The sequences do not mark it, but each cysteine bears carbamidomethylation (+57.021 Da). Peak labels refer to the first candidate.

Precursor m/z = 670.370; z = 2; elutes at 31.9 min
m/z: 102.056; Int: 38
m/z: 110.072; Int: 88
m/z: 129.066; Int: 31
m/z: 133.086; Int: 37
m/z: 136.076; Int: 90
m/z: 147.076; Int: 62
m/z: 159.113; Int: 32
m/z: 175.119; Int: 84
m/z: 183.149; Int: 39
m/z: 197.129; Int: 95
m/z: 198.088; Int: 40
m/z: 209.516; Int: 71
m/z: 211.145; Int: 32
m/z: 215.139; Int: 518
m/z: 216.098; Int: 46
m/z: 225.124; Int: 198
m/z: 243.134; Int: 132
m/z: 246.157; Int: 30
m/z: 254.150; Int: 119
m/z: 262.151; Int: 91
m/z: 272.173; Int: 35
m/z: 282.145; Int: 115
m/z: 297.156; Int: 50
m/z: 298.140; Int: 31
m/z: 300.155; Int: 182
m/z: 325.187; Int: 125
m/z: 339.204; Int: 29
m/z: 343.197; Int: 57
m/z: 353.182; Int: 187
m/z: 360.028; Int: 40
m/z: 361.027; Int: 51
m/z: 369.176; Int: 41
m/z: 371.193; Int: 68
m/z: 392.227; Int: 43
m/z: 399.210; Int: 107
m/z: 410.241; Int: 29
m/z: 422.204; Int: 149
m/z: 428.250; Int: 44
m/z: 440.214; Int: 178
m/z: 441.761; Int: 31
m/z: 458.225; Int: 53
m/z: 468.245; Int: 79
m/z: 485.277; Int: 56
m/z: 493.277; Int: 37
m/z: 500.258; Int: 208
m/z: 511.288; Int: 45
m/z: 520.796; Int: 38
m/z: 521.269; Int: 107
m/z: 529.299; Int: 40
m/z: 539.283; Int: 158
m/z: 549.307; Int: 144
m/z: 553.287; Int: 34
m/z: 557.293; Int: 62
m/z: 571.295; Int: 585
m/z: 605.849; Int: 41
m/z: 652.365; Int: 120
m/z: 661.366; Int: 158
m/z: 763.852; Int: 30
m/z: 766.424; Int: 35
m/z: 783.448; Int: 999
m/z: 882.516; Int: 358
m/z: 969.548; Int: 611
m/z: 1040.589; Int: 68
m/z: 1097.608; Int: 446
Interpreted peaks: 102.056 (a1) | 110.072 (immonium H) | 129.066 (internal GA) | 175.119 (y1) | 198.088 (internal GAS-H2O) | 215.139 (a2) | 216.098 (internal GAS) | 225.124 (b2-H2O) | 243.134 (b2) | 262.151 (y2) | 282.145 (b3-H2O) | 300.155 (b3) | 343.197 (a4) | 353.182 (b4-H2O) | 371.193 (b4) | 392.227 (y7(2+)) | 399.210 (y3) | 440.214 (b5-H2O) | 441.761 (y8(2+)) | 458.225 (b5) | 485.277 (y9(2+)) | 500.258 (y4) | 520.796 (y10(2+)) | 529.299 (a6) | 539.283 (b6-H2O) | 549.307 (y11(2+)) | 553.287 (y5-H2O) | 557.293 (b6) | 571.295 (y5) | 605.849 (y12(2+)) | 652.365 (b7-H2O) | 661.366 (parent-H2O(2+)) | 766.424 (y7-NH3) | 783.448 (y7) | 882.516 (y8) | 969.548 (y9) | 1040.589 (y10) | 1097.608 (y11)
Proposed sequence: ELGASVLVATHSR, probability 0.99
Elemental formula: C57H98N18O19 | Monoisotopic mass: 1338.7256 Da | Share of listed intensity explained: 81% | Backbone bonds with an ion: 11 of 12 | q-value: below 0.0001 | Protein: N-Formylglutamate amidohydrolase (hutG1, Q0K7D3) | Neutral mass: 1338.725 Da | Residues the ladder does not order: L7-V8

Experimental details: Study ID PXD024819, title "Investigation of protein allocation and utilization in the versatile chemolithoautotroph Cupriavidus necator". Taxon: Cupriavidus necator H16. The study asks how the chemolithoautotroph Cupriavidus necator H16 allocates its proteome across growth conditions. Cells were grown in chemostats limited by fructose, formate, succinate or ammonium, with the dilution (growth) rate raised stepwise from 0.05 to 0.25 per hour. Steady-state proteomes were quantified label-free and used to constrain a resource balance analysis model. Recorded for this sample: strain: H16 (DSM 428); genome: GCA_000009285.2; material: whole cells; setting: chemostat steady state; medium: minimal medium, ammonium limitation (fructose carbon source); dilution rate: 0.25 per hour. Digestion enzyme: trypsin. Recorded with HCD fragmentation (instrument: Q Exactive HF).